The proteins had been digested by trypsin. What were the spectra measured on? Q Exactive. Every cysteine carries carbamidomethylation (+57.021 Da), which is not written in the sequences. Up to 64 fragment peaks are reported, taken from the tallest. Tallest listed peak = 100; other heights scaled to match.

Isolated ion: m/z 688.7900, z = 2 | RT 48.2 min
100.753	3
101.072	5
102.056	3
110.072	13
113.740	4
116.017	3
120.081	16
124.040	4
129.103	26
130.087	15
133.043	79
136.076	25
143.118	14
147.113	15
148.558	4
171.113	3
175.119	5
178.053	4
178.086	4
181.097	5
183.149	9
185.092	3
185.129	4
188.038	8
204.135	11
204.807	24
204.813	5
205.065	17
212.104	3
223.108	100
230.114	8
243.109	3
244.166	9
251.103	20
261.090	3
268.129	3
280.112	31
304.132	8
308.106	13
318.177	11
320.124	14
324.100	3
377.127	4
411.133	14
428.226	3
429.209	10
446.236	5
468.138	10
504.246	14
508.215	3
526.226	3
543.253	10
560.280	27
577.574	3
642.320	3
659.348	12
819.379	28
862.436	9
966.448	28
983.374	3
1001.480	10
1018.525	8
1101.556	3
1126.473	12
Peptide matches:
1. SYCFCVNQNGK [99%]
Modifications: only the fixed ones
Molecular formula: C57H85N17O19S2
Calculated mass: 1375.5649 Da
Error: +0.4 ppm
Backbone bonds with an ion: 9 of 10
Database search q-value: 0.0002
Residues the ladder does not order: S1-Y2
Ions assigned:
100.753	3 (n/a)
101.072	5 (immonium Q)
102.056	3 (n/a)
110.072	13 (n/a)
113.740	4 (n/a)
116.017	3 (n/a)
120.081	16 (immonium F)
124.040	4 (n/a)
129.103	26 (y1-H2O)
130.087	15 (y1-NH3)
133.043	79 (immonium C(cam))
136.076	25 (immonium Y)
143.118	14 (n/a)
147.113	15 (y1)
148.558	4 (n/a)
171.113	3 (n/a)
175.119	5 (n/a)
178.053	4 (n/a)
178.086	4 (n/a)
181.097	5 (n/a)
183.149	9 (n/a)
185.092	3 (n/a)
185.129	4 (n/a)
188.038	8 (n/a)
204.135	11 (y2)
204.807	24 (n/a)
204.813	5 (n/a)
205.065	17 (n/a)
212.104	3 (n/a)
223.108	100 (a2)
230.114	8 (n/a)
243.109	3 (internal NQ)
244.166	9 (n/a)
251.103	20 (b2)
261.090	3 (n/a)
268.129	3 (n/a)
280.112	31 (internal CF-CO)
304.132	8 (n/a)
308.106	13 (internal CF)
318.177	11 (y3)
320.124	14 (n/a)
324.100	3 (internal YC)
377.127	4 (n/a)
411.133	14 (b3)
428.226	3 (y4-H2O)
429.209	10 (y4-NH3)
446.236	5 (y4)
468.138	10 (internal CFC)
504.246	14 (n/a)
508.215	3 (n/a)
526.226	3 (n/a)
543.253	10 (y5-NH3)
560.280	27 (y5)
577.574	3 (n/a)
642.320	3 (y6-NH3)
659.348	12 (y6)
819.379	28 (y7)
862.436	9 (n/a)
966.448	28 (y8)
983.374	3 (n/a)
1001.480	10 (n/a)
1018.525	8 (n/a)
1101.556	3 (n/a)
1126.473	12 (y9)